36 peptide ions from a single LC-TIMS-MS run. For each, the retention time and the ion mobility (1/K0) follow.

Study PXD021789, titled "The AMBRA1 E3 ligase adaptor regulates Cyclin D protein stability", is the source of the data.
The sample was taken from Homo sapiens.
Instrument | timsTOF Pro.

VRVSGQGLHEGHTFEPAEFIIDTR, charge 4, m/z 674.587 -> 1/K0 0.952, RT 21.8 min
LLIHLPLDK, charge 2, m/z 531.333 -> 1/K0 0.913, RT 22.7 min
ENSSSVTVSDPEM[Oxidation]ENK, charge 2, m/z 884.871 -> 1/K0 1.064, RT 8.0 min
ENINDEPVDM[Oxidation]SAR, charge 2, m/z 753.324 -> 1/K0 0.997, RT 8.3 min
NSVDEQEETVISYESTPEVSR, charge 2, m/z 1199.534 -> 1/K0 1.249, RT 19.0 min
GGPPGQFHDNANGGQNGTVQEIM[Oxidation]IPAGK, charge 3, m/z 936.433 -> 1/K0 1.000, RT 17.7 min
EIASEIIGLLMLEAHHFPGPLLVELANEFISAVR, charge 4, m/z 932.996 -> 1/K0 1.105, RT 47.1 min
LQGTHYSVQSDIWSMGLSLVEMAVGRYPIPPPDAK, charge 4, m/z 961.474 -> 1/K0 1.069, RT 44.3 min
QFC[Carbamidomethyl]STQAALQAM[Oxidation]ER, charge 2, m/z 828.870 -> 1/K0 1.054, RT 13.1 min
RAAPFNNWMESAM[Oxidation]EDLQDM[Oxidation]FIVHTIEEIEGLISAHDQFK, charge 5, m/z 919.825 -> 1/K0 1.088, RT 46.9 min
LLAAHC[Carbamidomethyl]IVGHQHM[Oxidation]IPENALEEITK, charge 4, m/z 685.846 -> 1/K0 0.959, RT 20.5 min
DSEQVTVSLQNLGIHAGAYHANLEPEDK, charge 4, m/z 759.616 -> 1/K0 1.000, RT 24.2 min
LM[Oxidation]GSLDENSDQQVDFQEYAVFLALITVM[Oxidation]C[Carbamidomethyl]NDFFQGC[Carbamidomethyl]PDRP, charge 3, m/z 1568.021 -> 1/K0 1.258, RT 46.8 min
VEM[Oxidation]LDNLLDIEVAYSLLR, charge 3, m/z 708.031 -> 1/K0 0.978, RT 39.4 min
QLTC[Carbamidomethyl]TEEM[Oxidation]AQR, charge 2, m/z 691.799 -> 1/K0 0.955, RT 4.4 min
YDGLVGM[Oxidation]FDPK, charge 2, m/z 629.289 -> 1/K0 0.949, RT 19.3 min
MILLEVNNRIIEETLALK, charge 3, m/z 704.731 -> 1/K0 0.963, RT 33.8 min
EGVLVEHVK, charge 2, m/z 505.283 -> 1/K0 0.860, RT 8.1 min
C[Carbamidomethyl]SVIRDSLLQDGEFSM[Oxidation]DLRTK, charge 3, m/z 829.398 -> 1/K0 1.051, RT 21.5 min
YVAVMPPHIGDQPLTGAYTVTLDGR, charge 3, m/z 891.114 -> 1/K0 1.010, RT 27.1 min
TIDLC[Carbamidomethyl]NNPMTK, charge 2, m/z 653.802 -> 1/K0 0.958, RT 15.9 min
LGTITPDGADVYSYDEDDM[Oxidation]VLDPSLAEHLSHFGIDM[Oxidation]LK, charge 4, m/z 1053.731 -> 1/K0 1.016, RT 32.7 min
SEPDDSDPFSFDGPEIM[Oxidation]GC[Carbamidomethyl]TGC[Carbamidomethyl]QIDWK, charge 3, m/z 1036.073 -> 1/K0 1.029, RT 27.6 min
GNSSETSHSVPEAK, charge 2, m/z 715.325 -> 1/K0 1.021, RT 0.2 min
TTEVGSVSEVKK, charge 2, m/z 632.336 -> 1/K0 0.961, RT 5.6 min
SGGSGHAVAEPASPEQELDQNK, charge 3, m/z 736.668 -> 1/K0 0.901, RT 11.6 min
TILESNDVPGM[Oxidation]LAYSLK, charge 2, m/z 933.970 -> 1/K0 1.155, RT 24.3 min
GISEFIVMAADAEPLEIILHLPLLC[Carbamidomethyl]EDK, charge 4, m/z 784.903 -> 1/K0 1.027, RT 47.0 min
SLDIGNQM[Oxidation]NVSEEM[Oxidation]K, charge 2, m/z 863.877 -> 1/K0 1.043, RT 11.8 min
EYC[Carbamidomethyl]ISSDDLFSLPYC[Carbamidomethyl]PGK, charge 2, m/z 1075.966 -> 1/K0 1.186, RT 28.5 min
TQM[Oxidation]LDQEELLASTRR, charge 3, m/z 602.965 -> 1/K0 0.887, RT 16.1 min
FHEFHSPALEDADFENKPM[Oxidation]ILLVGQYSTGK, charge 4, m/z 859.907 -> 1/K0 1.060, RT 24.9 min
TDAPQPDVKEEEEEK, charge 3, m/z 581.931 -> 1/K0 0.866, RT 7.1 min
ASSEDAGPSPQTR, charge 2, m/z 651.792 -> 1/K0 0.914, RT 0.2 min
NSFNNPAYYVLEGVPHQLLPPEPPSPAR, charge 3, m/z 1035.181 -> 1/K0 1.055, RT 33.2 min
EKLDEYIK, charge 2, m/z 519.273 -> 1/K0 0.862, RT 10.7 min